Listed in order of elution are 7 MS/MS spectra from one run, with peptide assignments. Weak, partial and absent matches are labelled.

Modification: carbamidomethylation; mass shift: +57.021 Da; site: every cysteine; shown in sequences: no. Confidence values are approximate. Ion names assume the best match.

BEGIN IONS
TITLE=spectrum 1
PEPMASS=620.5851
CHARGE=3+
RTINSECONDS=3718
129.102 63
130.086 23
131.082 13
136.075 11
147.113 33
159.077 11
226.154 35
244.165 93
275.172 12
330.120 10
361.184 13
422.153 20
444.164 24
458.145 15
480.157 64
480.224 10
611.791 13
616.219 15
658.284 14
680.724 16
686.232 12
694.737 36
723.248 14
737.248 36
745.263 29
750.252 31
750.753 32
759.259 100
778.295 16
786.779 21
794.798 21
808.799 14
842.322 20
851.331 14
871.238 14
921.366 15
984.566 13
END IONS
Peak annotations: y1-H2O at 129.102; y1-NH3 at 130.086; a2 at 131.082; Imm-Y at 136.075; y1 at 147.113; b2 at 159.077; y2-H2O at 226.154; y2 at 244.165; internal YEE at 422.153; b8(2+) at 480.157; b11(2+) at 694.737; b12-H2O(2+) at 750.252; b12-H2O(2+) isotope at 750.753; b12(2+) at 759.259; b13(2+) at 808.799; y13-H2O(2+) at 842.322; y13(2+) at 851.331
Shortlist: {"GTFTMHMDHYEEVPK + a calcium ion in place of two protons (+37.947 Da) (site open)": 0.40, "another sequence or form": 0.60}

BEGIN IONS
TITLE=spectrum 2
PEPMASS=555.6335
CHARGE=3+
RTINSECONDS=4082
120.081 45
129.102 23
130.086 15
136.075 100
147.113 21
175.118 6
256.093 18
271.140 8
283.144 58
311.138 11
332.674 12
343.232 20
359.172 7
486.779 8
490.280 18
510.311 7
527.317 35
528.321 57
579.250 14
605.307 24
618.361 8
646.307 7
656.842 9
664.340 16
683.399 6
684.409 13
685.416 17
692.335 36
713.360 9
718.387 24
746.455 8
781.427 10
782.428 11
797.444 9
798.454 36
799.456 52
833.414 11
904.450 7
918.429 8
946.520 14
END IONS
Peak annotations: y1-H2O at 129.102; y1-NH3 at 130.086; Imm-Y at 136.075; y1 at 147.113; internal MNL at 359.172; y8(2+) at 486.779; b5 at 579.250; y5 at 618.361; b11(2+) at 646.307; a6 at 664.340; b6 at 692.335; internal PEKMNL at 713.360; y6 at 746.455; b8 at 918.429
Shortlist: {"SDRYGLPEKMNLIK at M+1": 0.99}
Backbone bonds with an ion: 6 of 13
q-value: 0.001
Source protein: Ribonuclease R (rnr, A0ABM5M0Y5)
Species: Bacillus atrophaeus

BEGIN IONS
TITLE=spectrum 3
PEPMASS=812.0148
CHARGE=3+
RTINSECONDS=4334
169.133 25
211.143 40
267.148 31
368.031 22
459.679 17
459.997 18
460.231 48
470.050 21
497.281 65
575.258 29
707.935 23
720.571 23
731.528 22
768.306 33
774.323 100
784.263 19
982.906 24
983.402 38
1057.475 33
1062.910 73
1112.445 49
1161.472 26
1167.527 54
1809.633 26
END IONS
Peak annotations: b2 at 211.143; y4 at 460.231; y5 at 575.258; y19(2+) at 1062.910; y20(2+) at 1112.445
Shortlist: {"IPVCGAISSYNAESEKDDMGPR and a calcium ion in place of two protons (+37.947 Da), position not fixed by the fragments": 0.40, "another sequence or form": 0.60}

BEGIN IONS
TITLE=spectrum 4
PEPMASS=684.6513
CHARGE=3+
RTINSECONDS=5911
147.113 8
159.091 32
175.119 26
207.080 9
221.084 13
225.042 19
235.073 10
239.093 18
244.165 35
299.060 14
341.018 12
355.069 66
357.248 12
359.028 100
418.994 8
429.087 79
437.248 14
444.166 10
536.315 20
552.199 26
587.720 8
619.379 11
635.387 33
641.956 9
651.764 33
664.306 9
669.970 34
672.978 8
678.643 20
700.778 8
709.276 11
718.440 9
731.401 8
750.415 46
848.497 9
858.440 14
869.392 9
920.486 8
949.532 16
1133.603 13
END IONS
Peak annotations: Imm-W at 159.091; y1 at 175.119; y3 at 437.248; y4 at 536.315; y5 at 635.387; y15(3+) at 641.956; b11(2+) at 651.764; precursor-H2O(3+) at 678.643; b12-NH3(2+) at 700.778; b12(2+) at 709.276; y6 at 750.415; y14(2+) at 869.392; y8 at 949.532
Shortlist: {"GAWLEYETDAKDVVYVR with a calcium ion in place of two protons (+37.947 Da) (unlocalised)": 0.40, "another sequence or form": 0.60}

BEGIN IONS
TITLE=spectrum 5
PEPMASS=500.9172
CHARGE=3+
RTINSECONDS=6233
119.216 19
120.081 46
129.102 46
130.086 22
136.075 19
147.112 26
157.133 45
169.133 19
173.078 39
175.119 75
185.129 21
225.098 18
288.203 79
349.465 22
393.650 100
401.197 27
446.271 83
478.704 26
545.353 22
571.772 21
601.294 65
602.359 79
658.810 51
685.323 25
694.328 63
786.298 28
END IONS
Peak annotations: Imm-Y at 136.075; a2 at 157.133; y1 at 175.119; b2 at 185.129; y2 at 288.203; y11(3+) at 401.197; y4 at 446.271; y11(2+) at 601.294; y6 at 602.359; y12(2+) at 658.810; y13-H2O(2+) at 685.323; y13(2+) at 694.328; b7 at 786.298
Shortlist: {"LADYGVEIGVSALR, carrying a calcium ion in place of two protons (+37.947 Da) at an undetermined site": 0.90}
Source protein: Xaa-Pro dipeptidase (BATR1942_04690, A0ABM5LVU1)
Species: Bacillus atrophaeus

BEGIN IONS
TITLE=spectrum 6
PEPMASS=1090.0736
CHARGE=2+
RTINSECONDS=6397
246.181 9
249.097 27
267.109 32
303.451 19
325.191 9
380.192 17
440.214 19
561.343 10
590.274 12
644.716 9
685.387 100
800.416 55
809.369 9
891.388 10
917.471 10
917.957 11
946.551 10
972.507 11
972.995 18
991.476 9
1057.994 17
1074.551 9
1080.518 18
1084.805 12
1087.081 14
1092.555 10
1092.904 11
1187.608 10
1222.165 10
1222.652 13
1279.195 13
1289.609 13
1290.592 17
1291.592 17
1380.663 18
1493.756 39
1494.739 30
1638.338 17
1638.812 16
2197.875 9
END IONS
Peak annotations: y2 at 246.181; internal PVQD at 440.214; b5 at 561.343; y6 at 685.387; b9 at 991.476; b12 at 1380.663; b13 at 1493.756
Shortlist: {"KLGYVEADDELFIPVQDVK at M+1": 0.85, "another sequence or form": 0.15}
Backbone bonds with an ion: 5 of 18
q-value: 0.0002
Source protein: Ribonuclease J (rnj, A0ABN3ZBL5)
Species: Bacillus atrophaeus

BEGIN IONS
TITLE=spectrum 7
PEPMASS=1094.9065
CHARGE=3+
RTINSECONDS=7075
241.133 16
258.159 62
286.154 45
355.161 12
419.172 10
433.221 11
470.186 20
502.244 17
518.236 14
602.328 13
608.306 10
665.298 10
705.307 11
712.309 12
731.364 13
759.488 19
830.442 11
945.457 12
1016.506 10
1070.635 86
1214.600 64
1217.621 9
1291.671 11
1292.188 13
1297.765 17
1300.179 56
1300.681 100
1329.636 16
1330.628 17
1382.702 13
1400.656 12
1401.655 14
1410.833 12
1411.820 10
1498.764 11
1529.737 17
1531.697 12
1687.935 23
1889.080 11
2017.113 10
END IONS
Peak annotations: a2 at 258.159; b2 at 286.154; internal PEQ at 355.161; b3 at 433.221; internal PEQD at 470.186; b4-H2O at 502.244; b5-H2O at 665.298; internal PEQDIE at 712.309; y6 at 759.488; y9 at 1070.635; y22-NH3(2+) at 1291.671; y11 at 1297.765; y22(2+) at 1300.179; y22(2+) isotope at 1300.681; y12 at 1410.833; y25(2+) at 1498.764; y14 at 1687.935; y17 at 2017.113
Shortlist: {"WVFSYPEQDIETVNYLNIPVDRPVLFK at M+1": 0.90}
Backbone bonds with an ion: 9 of 26
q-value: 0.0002
Source protein: Quinol oxidase subunit 2 (BATR1942_17005, A0ABM5M2A7)
Species: Bacillus atrophaeus

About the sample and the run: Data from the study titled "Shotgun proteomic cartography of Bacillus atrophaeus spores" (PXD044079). The specimen is from Bacillus atrophaeus ATCC 9372. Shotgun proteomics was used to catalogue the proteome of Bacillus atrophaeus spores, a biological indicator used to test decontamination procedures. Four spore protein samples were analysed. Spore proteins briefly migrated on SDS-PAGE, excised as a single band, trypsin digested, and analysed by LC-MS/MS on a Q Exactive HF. Conditions of this sample: strain: ATCC 9372; material: spores; extract: SDS-PAGE single band, trypsin digest. Proteolysis: trypsin. MS used: Q Exactive HF.